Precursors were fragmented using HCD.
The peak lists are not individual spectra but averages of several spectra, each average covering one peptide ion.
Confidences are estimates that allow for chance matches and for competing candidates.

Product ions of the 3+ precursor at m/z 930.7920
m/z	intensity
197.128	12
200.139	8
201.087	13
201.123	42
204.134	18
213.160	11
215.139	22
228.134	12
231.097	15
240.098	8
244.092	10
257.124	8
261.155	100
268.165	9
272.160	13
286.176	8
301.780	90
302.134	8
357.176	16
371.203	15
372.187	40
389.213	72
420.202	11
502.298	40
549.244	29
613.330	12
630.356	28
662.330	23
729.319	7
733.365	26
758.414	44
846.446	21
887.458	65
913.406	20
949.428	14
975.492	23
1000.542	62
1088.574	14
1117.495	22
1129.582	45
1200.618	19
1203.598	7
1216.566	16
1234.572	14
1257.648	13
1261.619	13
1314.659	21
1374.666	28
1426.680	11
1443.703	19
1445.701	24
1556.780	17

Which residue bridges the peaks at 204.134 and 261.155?
Spacing 57.021 -> glycine (G), residue mass 57.021.

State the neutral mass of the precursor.
In daltons, 2789.354, from (m/z − 1.00728) × 3.

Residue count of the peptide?
Number of residues: 25.

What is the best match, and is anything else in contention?
1) TVAEM[Oxidation]AQTTWVIENAELEQQIQGGK 99%

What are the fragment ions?
201.087 internal AE; 201.123 b2; 204.134 y2; 213.160 internal VI; 244.092 internal EN; 257.124 internal QQ; 261.155 y3; 272.160 b3; 357.176 internal IEN; 371.203 y4-H2O; 372.187 y4-NH3; 389.213 y4; 502.298 y5; 613.330 y6-NH3; 630.356 y6; 729.319 b7-H2O; 758.414 y7; 887.458 y8; 949.428 b9; 1000.542 y9; 1117.495 b10-H2O; 1129.582 y10; 1200.618 y11; 1216.566 b11-H2O; 1234.572 b11; 1314.659 y12; 1426.680 y13-NH3; 1443.703 y13; 1556.780 y14

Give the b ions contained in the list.
b2, b3, b9 and b11.

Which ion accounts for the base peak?
The peak at m/z 261.155 is the ion y3, which here means the last 3 residues (GGK), charge 1+.